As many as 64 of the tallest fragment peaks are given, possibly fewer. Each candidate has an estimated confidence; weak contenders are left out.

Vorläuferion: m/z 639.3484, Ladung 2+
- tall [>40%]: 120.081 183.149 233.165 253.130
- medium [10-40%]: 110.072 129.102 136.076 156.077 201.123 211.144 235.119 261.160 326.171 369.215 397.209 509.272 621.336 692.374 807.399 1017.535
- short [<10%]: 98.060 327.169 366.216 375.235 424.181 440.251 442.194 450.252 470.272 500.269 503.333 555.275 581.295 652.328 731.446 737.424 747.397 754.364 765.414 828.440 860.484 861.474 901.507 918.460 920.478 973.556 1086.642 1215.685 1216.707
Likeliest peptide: LFPIDAPSALPH (very strong)
Elemental formula: C61H92N14O16
Calculated mass: 1276.6816 Da
Mass error: +0.5 ppm
Share of listed intensity explained: 78%
Bonds covered: 8 of 11
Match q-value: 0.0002
Precursor neutral mass: 1276.682 Da
Residues whose order the peaks leave open: L1-F2, P7-A9
Fragment assignments: {"immonium H": 110.072, "immonium F": 120.081, "y1": 156.077, "internal PI-CO": 183.149, "internal PI": 211.144, "a2": 233.165, "y2-H2O": 235.119, "y2": 253.130, "b2": 261.160, "internal PID": 326.171, "internal APSA": 327.169, "y3": 366.216, "internal PSAL": 369.215, "internal PIDA": 397.209, "y10-H2O²⁺": 500.269, "y10²⁺": 509.272, "internal PIDAPS": 581.295, "y6": 621.336, "y7": 692.374, "y8": 807.399, "y9": 920.478, "y10": 1017.535}
Further peaks fit a co-eluting peptide: ISQLEKELIEDLKSLR, charge 3, m/z 638.70; its peaks: b2 201.123, y3 375.235, y4 503.333, y6 731.446, b7 828.440, y7 860.484

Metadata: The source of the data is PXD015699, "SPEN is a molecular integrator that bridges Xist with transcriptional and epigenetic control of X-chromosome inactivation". Organism of origin: Mus musculus. Conditions of this sample: material: nuclear extract; extract: GFP-trap immunoprecipitate. Digestion of the proteins employed trypsin. Acquisition details: instrument Q Exactive HF-X, fragmentation HCD.